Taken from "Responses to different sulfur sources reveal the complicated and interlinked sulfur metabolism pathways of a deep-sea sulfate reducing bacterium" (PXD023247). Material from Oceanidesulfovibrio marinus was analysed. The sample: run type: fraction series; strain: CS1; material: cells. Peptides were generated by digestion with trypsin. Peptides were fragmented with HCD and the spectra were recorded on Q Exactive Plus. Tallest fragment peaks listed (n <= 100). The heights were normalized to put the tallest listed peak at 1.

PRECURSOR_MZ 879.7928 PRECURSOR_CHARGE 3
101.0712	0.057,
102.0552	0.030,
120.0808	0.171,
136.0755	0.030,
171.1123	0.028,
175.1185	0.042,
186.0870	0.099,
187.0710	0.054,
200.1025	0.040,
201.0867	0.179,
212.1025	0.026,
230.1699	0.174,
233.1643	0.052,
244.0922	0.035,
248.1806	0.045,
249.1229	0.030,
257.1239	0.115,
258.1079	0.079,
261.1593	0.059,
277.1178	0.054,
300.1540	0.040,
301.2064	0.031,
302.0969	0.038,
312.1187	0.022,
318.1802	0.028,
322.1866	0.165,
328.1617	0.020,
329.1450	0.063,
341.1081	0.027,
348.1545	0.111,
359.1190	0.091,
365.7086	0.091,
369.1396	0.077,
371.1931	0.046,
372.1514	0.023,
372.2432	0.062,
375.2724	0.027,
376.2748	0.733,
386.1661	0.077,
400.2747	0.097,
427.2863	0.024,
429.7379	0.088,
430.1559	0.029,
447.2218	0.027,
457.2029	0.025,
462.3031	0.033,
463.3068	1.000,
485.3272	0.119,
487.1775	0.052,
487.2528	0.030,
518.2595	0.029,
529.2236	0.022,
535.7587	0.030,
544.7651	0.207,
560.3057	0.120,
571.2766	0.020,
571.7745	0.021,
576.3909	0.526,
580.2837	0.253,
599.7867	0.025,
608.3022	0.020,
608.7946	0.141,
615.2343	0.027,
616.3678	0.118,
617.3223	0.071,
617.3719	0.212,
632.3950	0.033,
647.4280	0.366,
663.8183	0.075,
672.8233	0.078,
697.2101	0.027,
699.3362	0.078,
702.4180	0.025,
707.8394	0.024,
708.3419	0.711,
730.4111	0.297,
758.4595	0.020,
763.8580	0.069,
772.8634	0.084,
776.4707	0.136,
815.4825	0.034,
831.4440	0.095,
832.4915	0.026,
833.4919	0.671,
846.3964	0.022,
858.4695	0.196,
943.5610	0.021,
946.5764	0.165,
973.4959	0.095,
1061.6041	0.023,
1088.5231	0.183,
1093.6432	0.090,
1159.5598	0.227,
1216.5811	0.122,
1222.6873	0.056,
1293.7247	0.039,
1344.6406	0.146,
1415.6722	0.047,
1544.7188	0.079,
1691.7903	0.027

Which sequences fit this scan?
[TMT6plex]-GLC[Carbamidomethyl]GLQDDAGQAEFLGEALSK[TMT6plex]
Reliability: 99%

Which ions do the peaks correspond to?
[(101.07, "imm Q"), (102.06, "imm E"), (120.08, "imm F"), (171.11, "internal-GL"), (186.09, "internal-GQ"), (187.07, "internal-DA"), (200.10, "internal-QA"), (201.09, "internal-AE"), (230.17, "whole tag"), (233.16, "internal-FL-CO"), (244.09, "internal-QD"), (249.12, "internal-EF-CO"), (257.12, "internal-AGQ"), (258.11, "internal-GEA"), (261.16, "internal-FL"), (277.12, "internal-EF"), (300.15, "internal-LGE"), (302.10, "internal-DDA"), (318.18, "internal-FLG"), (328.16, "internal-AGQA"), (329.15, "internal-QAE"), (348.15, "internal-AEF"), (359.12, "internal-QDD"), (371.19, "internal-LGEA"), (372.15, "internal-DAGQ"), (376.27, "y1"), (386.17, "internal-GQAE"), (400.27, "b2"), (430.16, "internal-QDDA"), (447.22, "internal-EFLG"), (463.31, "y2"), (560.31, "b3"), (576.39, "y3"), (617.32, "b4"), (647.43, "y4"), (702.42, "a5"), (730.41, "b5"), (758.46, "y5-H2O"), (776.47, "y5"), (815.48, "y6-H2O"), (833.49, "y6"), (858.47, "b6"), (946.58, "y7"), (973.50, "b7"), (1088.52, "b8"), (1093.64, "y8"), (1159.56, "b9"), (1216.58, "b10"), (1222.69, "y9"), (1293.72, "y10"), (1344.64, "b11"), (1415.67, "b12"), (1544.72, "b13"), (1691.79, "b14")]

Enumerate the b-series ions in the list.
b2, b3, b4, b5, b6, b7, b8, b9, b10, b11, b12, b13 and b14.

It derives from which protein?
Uncharacterized protein (DQK91_09305, A0A6P1ZHN8), residues 106 to 126.

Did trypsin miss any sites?
It has none.

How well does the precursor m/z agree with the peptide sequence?
theoretical_mz=879.7913; error=+1.7 ppm.